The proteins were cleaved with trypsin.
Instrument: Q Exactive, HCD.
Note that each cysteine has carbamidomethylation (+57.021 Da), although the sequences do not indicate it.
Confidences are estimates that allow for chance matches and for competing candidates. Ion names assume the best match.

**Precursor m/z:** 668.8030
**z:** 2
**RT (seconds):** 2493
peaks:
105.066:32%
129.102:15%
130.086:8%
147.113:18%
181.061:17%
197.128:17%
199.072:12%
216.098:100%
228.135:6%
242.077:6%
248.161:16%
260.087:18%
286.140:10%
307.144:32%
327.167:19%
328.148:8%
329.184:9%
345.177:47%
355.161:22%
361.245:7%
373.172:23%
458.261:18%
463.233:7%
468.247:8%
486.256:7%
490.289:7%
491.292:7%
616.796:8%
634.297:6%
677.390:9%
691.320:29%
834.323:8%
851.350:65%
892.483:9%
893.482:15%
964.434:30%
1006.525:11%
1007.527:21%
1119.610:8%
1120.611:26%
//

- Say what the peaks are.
  y1 +K (147.113); y2 +C (307.144); y4 +GV (463.233); y6 +GN (634.297); y7 +G (691.320); y8 +C (851.350); y9 +I (964.434); b3 +SN[Deamidated]G (260.087); b4 +L (373.172); b5 +I (486.256); y1-H2O (129.102); y1-NH3 (130.086); y8-NH3 (834.323); b3-H2O (242.077); b4-H2O (355.161); b5-H2O (468.247); a4 (345.177); a5 (458.261); N[Deamidated]GL internal (286.140)

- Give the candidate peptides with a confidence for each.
  SN[Deamidated]GLICGGNGVCK (98%)

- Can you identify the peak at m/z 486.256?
  At m/z 486.256 the ion is b5, which denotes the first 5 residues (SNGLI), charge 1+.

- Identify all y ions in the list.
  y1, y2, y4, y6, y7, y8 and y9.

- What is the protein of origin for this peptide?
  Integrin beta-1 (ITGB1, P05556, Homo sapiens), residues 563 to 575.

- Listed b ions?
  b3, b4 and b5.